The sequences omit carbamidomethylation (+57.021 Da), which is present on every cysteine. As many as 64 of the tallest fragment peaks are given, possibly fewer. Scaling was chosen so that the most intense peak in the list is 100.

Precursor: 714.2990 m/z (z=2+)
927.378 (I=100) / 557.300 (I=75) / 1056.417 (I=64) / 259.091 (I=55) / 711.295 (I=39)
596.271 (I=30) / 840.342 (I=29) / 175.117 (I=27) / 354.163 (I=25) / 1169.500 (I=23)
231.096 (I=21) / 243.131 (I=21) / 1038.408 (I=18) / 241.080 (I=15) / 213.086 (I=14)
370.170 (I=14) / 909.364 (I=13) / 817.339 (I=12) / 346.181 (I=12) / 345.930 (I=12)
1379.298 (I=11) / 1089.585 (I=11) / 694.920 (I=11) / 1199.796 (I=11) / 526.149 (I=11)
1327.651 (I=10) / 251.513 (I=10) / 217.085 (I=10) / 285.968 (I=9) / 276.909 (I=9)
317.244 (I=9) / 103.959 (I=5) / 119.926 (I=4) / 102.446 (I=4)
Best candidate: EELESEDSYNGR (confident)
Modifications: none; Molecular formula: C57H86N16O27; Calculated mass: 1426.5848 Da; Explained intensity: 66%; Cleavages seen: 8 of 11
Labelled peaks: y1 = 175.117; y3 = 346.181; y5 = 596.271; y6 = 711.295; y7 = 840.342; y8 = 927.378; y9 = 1056.417; y10 = 1169.500; b2 = 259.091; y8-H2O = 909.364; y9-H2O = 1038.408; b2-H2O = 241.080; b3-H2O = 354.163; a2 = 231.096; int. EL = 243.131

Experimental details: Fragment ions were generated by HCD. The sample consists of synthetic peptides.